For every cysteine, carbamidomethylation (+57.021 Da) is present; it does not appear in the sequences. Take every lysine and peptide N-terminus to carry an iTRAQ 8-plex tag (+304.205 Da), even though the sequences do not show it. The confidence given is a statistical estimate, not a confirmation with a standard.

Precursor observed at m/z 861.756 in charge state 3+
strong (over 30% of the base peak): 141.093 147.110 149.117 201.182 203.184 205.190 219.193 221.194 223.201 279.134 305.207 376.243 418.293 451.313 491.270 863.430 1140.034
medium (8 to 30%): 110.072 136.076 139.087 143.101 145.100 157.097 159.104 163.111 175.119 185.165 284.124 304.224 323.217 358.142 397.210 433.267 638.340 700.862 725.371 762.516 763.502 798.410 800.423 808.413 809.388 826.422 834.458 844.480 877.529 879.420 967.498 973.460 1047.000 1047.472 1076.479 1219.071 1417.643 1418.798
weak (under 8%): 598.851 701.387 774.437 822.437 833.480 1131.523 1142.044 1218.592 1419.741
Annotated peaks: y1 +K at 451.313, y6 at 967.498, y9(2+) +YNR at 700.862, y12(2+) +PME at 879.420, y14(2+) +ST at 973.460, y15(2+) +F at 1047.000, b1 +A at 376.243, b2 +D at 491.270, b3 +F at 638.340, b4 +S at 725.371, b5 +T at 826.422, b5-H2O at 808.413, internal PME at 358.142, Y immonium at 136.076
Candidate peptides:
- ADFSTPMEYNRPGACMK | 0.99
PTMs: only the fixed ones
Elemental formula: C97[13C]14H175N29[15N]2O33S3
Share of listed intensity explained: 22%
Cleavages seen: 8 of 16
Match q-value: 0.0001
Protein: Beta-glucuronidase (C7M84_000858, A0A3R7SXU2)
Position in protein: 411-427
Taxon: Penaeus vannamei
Measured neutral mass: 2582.246 Da
Order not shown by the fragments: P6-E8, Y9-R11, P12-M16

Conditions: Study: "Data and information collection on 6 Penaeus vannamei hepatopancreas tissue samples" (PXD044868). Derived from Penaeus vannamei. Sample conditions: material: hepatopancreas; treatment: white spot syndrome virus infection; time: 12 h post infection. The digesting enzyme was trypsin. Mass spectrometer used: Q Exactive HF.